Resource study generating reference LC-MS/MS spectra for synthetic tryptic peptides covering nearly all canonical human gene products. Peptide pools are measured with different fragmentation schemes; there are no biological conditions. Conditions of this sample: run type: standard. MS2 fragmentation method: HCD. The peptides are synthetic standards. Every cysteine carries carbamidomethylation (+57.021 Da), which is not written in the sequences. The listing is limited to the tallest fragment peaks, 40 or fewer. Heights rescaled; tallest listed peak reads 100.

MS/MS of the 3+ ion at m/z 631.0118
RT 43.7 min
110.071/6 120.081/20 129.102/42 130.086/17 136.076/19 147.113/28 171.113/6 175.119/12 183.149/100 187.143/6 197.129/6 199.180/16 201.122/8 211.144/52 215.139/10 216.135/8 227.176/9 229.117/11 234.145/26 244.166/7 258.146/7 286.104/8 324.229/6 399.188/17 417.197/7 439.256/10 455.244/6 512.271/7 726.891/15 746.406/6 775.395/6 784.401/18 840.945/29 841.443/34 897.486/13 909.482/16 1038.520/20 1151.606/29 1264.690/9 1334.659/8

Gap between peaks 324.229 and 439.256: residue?
A residue mass of 115.027, that of aspartate (D), matches the observed gap of 115.027.

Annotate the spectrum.
a2: 183.149
b2: 211.144
y1-H2O: 129.102
y14^2 isotope: 841.443
y9: 1151.606
y14^2: 840.945
y1: 147.113
y2: 234.145
y8: 1038.520
imm Y: 136.076
y13^2: 784.401
y1-NH3: 130.086
y7: 909.482
LL-CO internal: 199.180
y12^2: 726.891
y15^2: 897.486
LD internal: 229.117
TI internal: 215.139
b4: 439.256
LL internal: 227.176
y10: 1264.690
IS internal: 201.122
y2-H2O: 216.135
LDST internal: 417.197
TI-H2O internal: 197.129
TI-CO internal: 187.143
b3: 324.229
y13-H2O^2: 775.395
y7^2: 455.244

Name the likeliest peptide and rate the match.
PLLDSTILEYRDQISK (near certain)

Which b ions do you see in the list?
b2, b3 and b4.

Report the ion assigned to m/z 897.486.
Identity of m/z 897.486: y15^2 - the last 15 residues (LLDSTILEYRDQISK), charge 2+.